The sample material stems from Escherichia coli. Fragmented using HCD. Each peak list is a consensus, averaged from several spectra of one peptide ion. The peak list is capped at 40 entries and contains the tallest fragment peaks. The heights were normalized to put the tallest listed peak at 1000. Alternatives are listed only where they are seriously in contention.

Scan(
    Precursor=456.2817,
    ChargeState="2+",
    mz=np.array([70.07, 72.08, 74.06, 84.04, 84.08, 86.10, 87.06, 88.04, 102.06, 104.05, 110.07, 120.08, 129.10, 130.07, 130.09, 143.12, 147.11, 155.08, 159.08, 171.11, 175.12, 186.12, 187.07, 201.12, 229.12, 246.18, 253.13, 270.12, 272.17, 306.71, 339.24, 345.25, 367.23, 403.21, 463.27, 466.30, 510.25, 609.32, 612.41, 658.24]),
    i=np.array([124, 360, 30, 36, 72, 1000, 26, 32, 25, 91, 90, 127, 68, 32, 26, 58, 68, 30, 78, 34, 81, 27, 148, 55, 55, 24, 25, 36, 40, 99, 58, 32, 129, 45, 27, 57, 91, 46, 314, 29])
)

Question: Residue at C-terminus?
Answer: K = lysine.

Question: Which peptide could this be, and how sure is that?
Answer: DAIPGIVVK (confidence 99%)

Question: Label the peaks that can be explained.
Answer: 147.11: y1; 246.18: y2; 345.25: y3; 612.41: y6; 306.71: y6^2; 187.07: b2; 129.10: y1-18; 130.09: y1-17; 88.04: a1; 159.08: a2; 143.12: int. GI-28; 155.08: int. PG; 171.11: int. GI; 367.23: int. PGIV; 466.30: int. PGIVV; 70.07: immonium P; 72.08: immonium V; 84.08: immonium K-17; 86.10: immonium L/I

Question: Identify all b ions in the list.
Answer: b2.

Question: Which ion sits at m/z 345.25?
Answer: The identity of the m/z 345.25 peak is y3: the last 3 residues (VVK), charge 1+.

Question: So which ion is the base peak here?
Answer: The peak at m/z 86.10 is assigned to immonium L/I, which represents the immonium ion of leucine or isoleucine.

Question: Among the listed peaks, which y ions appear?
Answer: y1, y2, y3 and y6.